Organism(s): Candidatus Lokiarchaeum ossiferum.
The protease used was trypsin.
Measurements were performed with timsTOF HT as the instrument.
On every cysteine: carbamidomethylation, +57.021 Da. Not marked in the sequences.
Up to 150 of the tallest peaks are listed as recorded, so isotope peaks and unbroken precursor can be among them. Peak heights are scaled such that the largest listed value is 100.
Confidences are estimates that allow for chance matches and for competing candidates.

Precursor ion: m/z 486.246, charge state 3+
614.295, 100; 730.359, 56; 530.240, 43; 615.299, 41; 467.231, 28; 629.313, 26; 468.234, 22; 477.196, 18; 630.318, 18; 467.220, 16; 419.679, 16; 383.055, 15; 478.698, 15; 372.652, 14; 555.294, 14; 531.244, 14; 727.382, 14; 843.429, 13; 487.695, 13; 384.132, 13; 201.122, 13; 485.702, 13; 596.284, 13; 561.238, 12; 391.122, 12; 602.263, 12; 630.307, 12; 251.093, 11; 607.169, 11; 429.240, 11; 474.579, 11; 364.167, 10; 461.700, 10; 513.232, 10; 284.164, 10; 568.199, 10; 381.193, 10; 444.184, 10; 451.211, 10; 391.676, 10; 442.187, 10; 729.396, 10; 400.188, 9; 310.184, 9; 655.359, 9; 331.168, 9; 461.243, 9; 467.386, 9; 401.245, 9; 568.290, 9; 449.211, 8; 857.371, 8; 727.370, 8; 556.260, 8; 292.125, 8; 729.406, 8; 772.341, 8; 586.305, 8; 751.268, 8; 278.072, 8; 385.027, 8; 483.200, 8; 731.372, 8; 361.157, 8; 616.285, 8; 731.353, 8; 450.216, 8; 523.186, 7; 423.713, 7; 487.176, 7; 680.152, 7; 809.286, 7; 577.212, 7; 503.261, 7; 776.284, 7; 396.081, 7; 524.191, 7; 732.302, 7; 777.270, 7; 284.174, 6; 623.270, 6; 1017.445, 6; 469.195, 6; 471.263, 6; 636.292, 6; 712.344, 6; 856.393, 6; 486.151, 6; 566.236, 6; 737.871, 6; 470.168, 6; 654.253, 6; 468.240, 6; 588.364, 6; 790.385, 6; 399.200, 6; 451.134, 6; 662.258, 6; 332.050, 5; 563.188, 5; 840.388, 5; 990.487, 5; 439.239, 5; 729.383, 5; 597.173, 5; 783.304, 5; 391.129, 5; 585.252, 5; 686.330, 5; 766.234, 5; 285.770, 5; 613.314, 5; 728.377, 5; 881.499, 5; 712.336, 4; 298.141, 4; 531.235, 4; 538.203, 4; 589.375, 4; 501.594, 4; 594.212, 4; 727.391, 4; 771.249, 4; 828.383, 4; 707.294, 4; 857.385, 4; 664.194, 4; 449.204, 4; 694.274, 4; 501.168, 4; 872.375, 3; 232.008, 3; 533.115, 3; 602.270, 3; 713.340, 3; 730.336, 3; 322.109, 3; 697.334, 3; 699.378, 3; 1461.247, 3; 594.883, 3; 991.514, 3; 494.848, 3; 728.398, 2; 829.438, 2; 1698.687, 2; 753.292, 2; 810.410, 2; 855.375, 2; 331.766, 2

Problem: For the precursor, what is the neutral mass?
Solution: 1455.716 Da = 3 × (m/z − 1.00728).

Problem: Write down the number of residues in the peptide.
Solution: Peptide length = 12 residues.

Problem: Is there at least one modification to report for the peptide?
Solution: No reportable modification.

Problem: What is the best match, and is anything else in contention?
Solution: HSLEFITVMDHK (very high)

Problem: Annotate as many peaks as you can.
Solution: y2 (284.174), y3 (399.200), y4 (530.240), y5 (629.313), y6 (730.359), y7 (843.429), b4 (467.220), b5 (614.295), b6 (727.382), y3-18 (381.193), y6-18 (712.344), b4-18 (449.211), b5-18 (596.284), b7-18 (810.410), a3 (310.184), a5 (586.305), MDH internal (384.132), VMDH internal (483.200), y4 13C (531.244), b5 13C (615.299), y5 13C (630.318), y6-18 13C (713.340)

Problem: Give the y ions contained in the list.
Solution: y2, y3, y4, y5, y6 and y7.

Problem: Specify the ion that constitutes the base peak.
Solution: What appears at m/z 614.295 is b5, namely the first 5 residues (HSLEF), charge 1+.